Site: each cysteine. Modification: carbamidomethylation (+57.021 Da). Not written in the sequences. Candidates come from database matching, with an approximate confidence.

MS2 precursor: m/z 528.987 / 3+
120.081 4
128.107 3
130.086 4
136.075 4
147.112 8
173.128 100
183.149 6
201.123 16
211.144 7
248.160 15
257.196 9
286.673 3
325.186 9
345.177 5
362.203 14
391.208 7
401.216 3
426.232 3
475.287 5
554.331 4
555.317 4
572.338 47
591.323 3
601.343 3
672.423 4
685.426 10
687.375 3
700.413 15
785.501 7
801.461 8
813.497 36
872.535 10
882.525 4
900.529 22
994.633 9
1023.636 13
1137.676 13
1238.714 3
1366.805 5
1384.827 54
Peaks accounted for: y_1 +K at 147.112 | y_2 +T at 248.160 | y_3 +N at 362.203 | y_4 +L at 475.287 | y_5 +P at 572.338 | y_5^2 at 286.673 | y_6 +L at 685.426 | y_9 +PLV at 994.633 | y_12 +SFR at 1384.827 | b_2 +SL at 201.123 | b_5 +SFR at 591.323 | b_7 +PL at 801.461 | b_8 +V at 900.529 | y_1-17 at 130.086 | y_3-17 at 345.177 | y_5-18 at 554.331 | y_5-17 at 555.317 | b_8-18 at 882.525 | a_2 at 173.128 | a_8 at 872.535 | internal-PL-28 at 183.149 | internal-PL at 211.144 | internal-PLN at 325.186 | internal-SFR at 391.208 | internal-PLNT at 426.232 | Imm-F at 120.081
Proposed peptide: SLSFRPLVLPLNTK (prob. 99%)
Molecular formula: C74H125N19O19 | Intensity explained: 76% | Backbone bonds with an ion: 9 of 13 | Observed mass: 1583.939 Da

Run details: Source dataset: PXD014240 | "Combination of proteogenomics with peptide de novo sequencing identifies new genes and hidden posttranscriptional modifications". Biological source: Sordaria macrospora. Sample conditions: strain: R19027 (wild type); genotype: wild type; genome: PRJNA391581; material: mycelium; time: 7 days; medium: BMM liquid medium; method: trypsin digestion, pH 8. The peptides come from proteins digested with trypsin.